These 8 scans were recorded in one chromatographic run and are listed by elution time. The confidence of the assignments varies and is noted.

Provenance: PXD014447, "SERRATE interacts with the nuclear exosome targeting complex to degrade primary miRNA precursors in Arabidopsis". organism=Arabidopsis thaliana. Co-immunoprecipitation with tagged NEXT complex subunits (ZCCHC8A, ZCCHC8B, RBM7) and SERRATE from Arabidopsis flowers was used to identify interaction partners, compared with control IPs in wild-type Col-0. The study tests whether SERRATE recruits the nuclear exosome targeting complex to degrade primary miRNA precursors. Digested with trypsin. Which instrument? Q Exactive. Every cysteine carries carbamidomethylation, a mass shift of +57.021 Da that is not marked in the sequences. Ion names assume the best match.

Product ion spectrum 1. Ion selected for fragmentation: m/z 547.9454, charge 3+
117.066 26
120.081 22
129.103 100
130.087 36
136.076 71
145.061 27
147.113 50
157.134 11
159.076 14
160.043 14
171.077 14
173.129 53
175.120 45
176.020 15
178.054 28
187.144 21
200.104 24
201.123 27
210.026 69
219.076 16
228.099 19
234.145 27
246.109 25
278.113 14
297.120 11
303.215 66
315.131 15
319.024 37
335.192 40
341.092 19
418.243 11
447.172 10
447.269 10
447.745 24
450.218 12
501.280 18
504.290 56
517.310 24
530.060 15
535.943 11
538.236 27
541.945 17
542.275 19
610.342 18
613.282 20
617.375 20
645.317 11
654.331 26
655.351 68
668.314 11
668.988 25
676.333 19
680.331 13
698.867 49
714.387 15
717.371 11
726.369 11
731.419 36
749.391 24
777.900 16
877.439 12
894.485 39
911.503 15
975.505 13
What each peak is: {"y(1)+": 147.113, "y(2)+": 234.145, "y(3)+": 335.192, "y(4)+": 450.218, "y(5)+": 613.282, "y(6)+": 726.369, "y(10)++": 655.351, "y(11)++": 698.867, "y(12)++": 749.391, "y(13)++": 777.900, "b(2)+": 145.061, "b(3)+": 246.109, "b(7)+": 714.387, "b(11)++": 654.331, "y(1)-H2O+": 129.103, "y(1)-NH3+": 130.087, "b(3)-H2O+": 228.099, "b(4)-H2O+": 315.131, "b(11)-H2O++": 645.317, "a(2)+": 117.066, "prec-H2O+++": 541.945, "prec-NH3+++": 542.275, "imm Y": 136.076}
Candidate: SGTSPKRW(+15.99)IYDTSK
How sure: 0.75
Runners-up: SGTSP(+15.99)KRWIYDTSK (0.15)
The fragments leave the site open.

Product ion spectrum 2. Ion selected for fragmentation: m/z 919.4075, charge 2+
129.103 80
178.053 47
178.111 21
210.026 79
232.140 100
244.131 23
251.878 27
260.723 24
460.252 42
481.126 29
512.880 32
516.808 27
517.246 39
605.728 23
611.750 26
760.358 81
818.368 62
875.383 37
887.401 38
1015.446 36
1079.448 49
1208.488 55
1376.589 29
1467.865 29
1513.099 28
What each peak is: {"y(2)+": 232.140, "y(4)+": 460.252, "y(7)+": 760.358, "y(8)+": 875.383, "y(10)+": 1079.448, "y(11)+": 1208.488, "y(15)++": 818.368, "b(5)+": 517.246, "y(10)-CH4SO+": 1015.446, "internal KD": 244.131}
Candidate: AMKDAIEGM(+15.99)N(+0.98)GQDLDGR
How sure: 0.99
Calculated mass: 1836.7982 Da | Bond coverage: 8 of 16

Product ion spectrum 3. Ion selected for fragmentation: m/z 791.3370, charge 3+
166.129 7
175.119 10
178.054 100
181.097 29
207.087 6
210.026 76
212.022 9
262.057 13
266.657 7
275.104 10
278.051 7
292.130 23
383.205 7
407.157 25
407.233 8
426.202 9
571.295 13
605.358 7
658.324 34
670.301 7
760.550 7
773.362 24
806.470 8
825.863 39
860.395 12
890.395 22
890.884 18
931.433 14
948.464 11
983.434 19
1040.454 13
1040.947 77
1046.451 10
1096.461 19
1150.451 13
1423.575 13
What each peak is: {"y(1)+": 175.119, "y(5)+": 571.295, "y(6)+": 658.324, "y(7)+": 773.362, "y(8)+": 860.395, "y(9)+": 931.433, "y(10)+": 1046.451, "y(17)++": 825.863, "y(18)++": 890.395, "y(19)++": 983.434, "y(20)++": 1040.947, "b(2)+": 292.130, "b(3)+": 407.157, "y(3)-NH3+": 383.205, "y(21)-NH3++": 1096.461, "b(2)-NH3+": 275.104, "b(13)-H2O+": 1423.575}
Candidate: YQDWEGGRGGYGDASN(+0.98)SGNPQR
How sure: 0.98
Calculated mass: 2370.9850 Da | Bond coverage: 11 of 21

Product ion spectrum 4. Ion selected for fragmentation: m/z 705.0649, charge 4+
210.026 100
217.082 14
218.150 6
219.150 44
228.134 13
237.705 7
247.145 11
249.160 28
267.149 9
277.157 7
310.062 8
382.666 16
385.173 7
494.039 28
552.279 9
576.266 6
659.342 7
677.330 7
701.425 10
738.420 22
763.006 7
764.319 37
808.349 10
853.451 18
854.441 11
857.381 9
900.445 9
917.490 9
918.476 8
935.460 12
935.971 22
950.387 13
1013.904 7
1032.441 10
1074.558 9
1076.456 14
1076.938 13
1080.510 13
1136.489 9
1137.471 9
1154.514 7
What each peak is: {"y(6)+": 764.319, "y(6)++": 382.666, "y(8)+": 950.387, "y(17)++": 1032.441, "b(2)+": 247.145, "a(2)+": 219.150}
Candidate: VFFN(+0.98)GVSPTHYEGKDWGEPMNSCR at M+2
How sure: 0.55
Runners-up: something else (0.45)

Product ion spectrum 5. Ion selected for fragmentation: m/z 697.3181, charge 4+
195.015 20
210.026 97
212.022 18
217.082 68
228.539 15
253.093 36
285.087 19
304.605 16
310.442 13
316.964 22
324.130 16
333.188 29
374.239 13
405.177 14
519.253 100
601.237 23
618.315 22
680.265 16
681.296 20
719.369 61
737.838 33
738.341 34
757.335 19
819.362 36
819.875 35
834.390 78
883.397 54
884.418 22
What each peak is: {"y(3)+": 333.188, "y(5)+": 519.253, "y(6)+": 618.315, "y(7)+": 719.369, "y(8)+": 834.390, "b(2)+": 253.093, "b(3)+": 324.130, "b(5)+": 601.237, "b(11)++": 681.296, "b(12)++": 737.838, "b(13)++": 819.362, "b(14)++": 883.397, "internal DT": 217.082, "b(12)++ M+1": 738.341}
Candidate: DHANYYSPRQELYQWDTVADSAR at M+1
How sure: 0.95
Calculated mass: 2784.2528 Da | Bond coverage: 12 of 22

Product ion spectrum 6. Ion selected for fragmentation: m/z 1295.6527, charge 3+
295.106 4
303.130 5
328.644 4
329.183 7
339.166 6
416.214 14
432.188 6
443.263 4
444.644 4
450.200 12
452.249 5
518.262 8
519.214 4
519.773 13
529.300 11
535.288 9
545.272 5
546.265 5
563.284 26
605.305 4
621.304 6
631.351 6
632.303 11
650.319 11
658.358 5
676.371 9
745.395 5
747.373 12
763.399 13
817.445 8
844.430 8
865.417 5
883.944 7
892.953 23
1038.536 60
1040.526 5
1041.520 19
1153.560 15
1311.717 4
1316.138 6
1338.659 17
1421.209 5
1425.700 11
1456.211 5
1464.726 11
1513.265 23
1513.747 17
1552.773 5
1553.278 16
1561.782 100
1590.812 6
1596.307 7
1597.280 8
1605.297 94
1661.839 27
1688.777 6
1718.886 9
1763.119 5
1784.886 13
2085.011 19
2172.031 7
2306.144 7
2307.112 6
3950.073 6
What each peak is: {"y(9)+": 1038.536, "y(9)++": 519.773, "y(10)+": 1153.560, "y(14)++": 747.373, "y(16)++": 844.430, "y(17)+": 1784.886, "y(17)++": 892.953, "y(24)++": 1316.138, "y(26)++": 1421.209, "y(27)++": 1464.726, "y(28)++": 1513.265, "y(29)++": 1561.782, "y(30)++": 1605.297, "y(31)++": 1661.839, "b(4)+": 450.200, "b(5)+": 563.284, "b(6)+": 676.371, "b(7)+": 763.399, "y(17)-H2O++": 883.944, "y(27)-NH3++": 1456.211, "y(29)-H2O++": 1552.773, "y(29)-NH3++": 1553.278, "y(30)-H2O++": 1596.307, "b(4)-H2O+": 432.188, "b(5)-H2O+": 545.272, "b(6)-H2O+": 658.358, "b(7)-H2O+": 745.395, "a(5)+": 535.288, "internal SSQ": 303.130, "internal SQL": 329.183, "internal SSQL": 416.214}
Candidate: FSSQLISPPSPLPLDYTQEPPPPGVSN(+0.98)GASLEYSRR
How sure: 0.85
Runners-up: something else (0.15)
Calculated mass: 3883.9268 Da | Bond coverage: 13 of 35

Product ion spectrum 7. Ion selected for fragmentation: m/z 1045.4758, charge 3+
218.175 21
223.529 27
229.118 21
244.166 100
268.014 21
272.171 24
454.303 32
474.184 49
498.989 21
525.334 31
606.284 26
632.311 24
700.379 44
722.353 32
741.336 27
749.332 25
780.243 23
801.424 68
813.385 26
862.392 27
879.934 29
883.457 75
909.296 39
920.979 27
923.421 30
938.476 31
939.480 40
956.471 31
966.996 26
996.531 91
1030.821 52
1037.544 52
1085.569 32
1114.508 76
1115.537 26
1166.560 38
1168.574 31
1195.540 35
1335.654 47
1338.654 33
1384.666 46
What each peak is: {"y(2)+": 244.166, "y(4)+": 454.303, "y(5)+": 525.334, "y(8)+": 883.457, "y(9)+": 996.531, "y(12)+": 1384.666, "b(9)+": 1114.508}
Candidate: MIEWDPWGVP(+15.99)DDYECEVIENDAPIPK at M+1
How sure: 0.55
Runners-up: MIEW(+15.99)DPWGVPDDYECEVIENDAPIPK at M+1 (0.10); MIEWDPW(+15.99)GVPDDYECEVIENDAPIPK at M+1 (0.10); M(+15.99)IEWDPWGVPDDYECEVIENDAPIPK at M+1 (0.10); something else (0.15)
The fragments leave the site open.

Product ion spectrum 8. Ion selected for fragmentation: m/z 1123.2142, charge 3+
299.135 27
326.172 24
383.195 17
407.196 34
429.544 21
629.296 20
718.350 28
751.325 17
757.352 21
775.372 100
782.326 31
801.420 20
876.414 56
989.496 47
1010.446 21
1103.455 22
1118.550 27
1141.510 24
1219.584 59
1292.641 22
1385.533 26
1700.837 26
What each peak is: {"y(3)+": 407.196, "y(6)+": 718.350, "y(7)+": 775.372, "y(8)+": 876.414, "y(9)+": 989.496, "y(10)+": 1118.550, "y(11)+": 1219.584, "y(16)+": 1700.837, "b(13)+": 1292.641, "y(7)-H2O+": 757.352, "b(4)-H2O+": 299.135, "internal PVE": 326.172, "internal GPVE": 383.195}
Candidate: SASAIESFASELVESSAGPVEVTELTGPDVMEK at M+1
How sure: 0.90
Calculated mass: 3365.6072 Da | Bond coverage: 9 of 32 | From protein: Protein disulfide-isomerase 2-3 (PDIL2-3, O48773) | Protein's organism: Arabidopsis thaliana